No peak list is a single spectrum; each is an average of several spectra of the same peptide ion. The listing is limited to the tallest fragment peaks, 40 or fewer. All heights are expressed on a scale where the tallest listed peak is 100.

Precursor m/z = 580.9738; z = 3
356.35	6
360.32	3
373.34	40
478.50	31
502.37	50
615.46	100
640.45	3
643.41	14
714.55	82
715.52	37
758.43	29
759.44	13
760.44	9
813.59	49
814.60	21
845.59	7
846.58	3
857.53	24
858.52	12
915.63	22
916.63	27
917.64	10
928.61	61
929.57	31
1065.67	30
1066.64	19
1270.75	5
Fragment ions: 373.34 = y3 | 502.37 = y4 | 615.46 = y5 | 714.55 = y6 | 813.59 = y7 | 928.61 = y8 | 1065.67 = y9 | 715.52 = y6 isotope | 814.60 = y7 isotope | 929.57 = y8 isotope | 1066.64 = y9 isotope
Possible sequences: {"AVPGFGFHDVVIETPR": "90%"}
Chemical formula: C81H121N21O22 | Theoretical neutral mass: 1739.8995 Da | Bonds covered: 7 of 15

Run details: Biological source: Zea mays. Fragmentation type: HCD. Fragment m/z values are accurate only to about 0.5.